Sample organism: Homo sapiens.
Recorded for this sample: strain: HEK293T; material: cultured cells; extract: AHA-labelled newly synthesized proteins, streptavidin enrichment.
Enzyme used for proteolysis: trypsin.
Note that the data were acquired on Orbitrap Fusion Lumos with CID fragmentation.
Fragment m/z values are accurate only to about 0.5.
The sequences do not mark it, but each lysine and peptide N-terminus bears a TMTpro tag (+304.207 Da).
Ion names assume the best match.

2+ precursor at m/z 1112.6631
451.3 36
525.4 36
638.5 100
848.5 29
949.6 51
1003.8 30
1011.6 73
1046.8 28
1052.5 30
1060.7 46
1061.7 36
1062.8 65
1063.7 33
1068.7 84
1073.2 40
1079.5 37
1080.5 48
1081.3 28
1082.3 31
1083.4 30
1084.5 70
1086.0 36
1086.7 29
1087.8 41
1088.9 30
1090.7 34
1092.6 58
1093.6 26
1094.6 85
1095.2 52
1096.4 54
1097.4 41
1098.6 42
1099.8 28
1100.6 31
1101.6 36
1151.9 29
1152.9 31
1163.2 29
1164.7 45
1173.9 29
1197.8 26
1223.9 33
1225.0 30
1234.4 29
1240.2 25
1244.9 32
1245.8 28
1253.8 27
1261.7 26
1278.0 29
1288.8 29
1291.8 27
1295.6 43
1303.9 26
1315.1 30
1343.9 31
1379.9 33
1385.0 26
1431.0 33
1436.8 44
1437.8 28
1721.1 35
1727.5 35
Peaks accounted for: 451.3 is y1 +K, 1379.9 is y10, 1436.8 is y11 +G, 1288.8 is b10, 1437.8 is y11 M+1
What it could be:
- VVLTAGPAQFGLDLSK (75%)
- anything else (25%)
Neutral mass: 2223.312 Da